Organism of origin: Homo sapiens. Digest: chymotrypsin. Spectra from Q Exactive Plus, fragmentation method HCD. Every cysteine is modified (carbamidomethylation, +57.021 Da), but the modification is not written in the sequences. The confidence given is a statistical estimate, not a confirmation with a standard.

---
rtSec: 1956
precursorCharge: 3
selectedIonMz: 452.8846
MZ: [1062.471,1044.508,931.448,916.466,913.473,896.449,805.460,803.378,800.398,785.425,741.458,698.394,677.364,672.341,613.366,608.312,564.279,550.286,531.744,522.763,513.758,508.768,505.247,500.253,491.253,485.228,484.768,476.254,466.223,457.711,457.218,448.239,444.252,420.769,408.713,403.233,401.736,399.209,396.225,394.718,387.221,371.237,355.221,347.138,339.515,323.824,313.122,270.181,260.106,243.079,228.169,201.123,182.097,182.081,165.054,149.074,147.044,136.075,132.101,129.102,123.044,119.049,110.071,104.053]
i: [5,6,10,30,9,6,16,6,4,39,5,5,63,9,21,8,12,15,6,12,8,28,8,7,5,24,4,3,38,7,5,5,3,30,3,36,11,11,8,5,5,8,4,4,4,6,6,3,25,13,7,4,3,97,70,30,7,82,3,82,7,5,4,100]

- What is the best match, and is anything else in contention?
  1) MQSGRKGADIMY 99%

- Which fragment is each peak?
  m/z 104.053: M immonium
m/z 182.081: y1
m/z 136.075: Y immonium
m/z 466.223: b9^2+
m/z 260.106: b2
m/z 243.079: b2-NH3
m/z 522.763: b10^2+
m/z 931.448: b9
m/z 513.758: b10-H2O^2+
m/z 457.711: b9-NH3^2+
m/z 313.122: y2
m/z 457.218: b9-H2O^2+
m/z 347.138: b3
m/z 408.713: b8^2+

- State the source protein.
  ADP/ATP translocase 1 (SLC25A4, P12235), residues 240 to 251 (other genes whose proteins hold it: 1).

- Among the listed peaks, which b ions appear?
  b2, b3, b8, b9 and b10.

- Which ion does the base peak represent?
  m/z 104.053, ion M immonium, the immonium ion of methionine.

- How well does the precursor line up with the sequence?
  The m/z calculates to 452.8848, so the error is -0.5 ppm.